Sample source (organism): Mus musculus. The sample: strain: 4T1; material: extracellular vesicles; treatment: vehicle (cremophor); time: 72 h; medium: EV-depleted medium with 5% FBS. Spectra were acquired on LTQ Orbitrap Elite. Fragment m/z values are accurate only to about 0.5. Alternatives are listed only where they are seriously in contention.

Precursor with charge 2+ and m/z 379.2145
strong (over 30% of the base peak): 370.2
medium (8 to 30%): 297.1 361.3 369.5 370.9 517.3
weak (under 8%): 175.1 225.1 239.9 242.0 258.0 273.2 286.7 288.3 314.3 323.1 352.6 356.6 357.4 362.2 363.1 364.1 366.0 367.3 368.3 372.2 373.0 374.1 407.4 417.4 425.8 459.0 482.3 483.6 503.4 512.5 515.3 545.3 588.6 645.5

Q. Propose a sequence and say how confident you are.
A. [Acetyl]-AVADAIR [0.90]

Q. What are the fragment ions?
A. 175.1 y(1) +R, 288.3 y(2) +I, 545.3 y(5) +ADA, 370.2 precursor-18^2+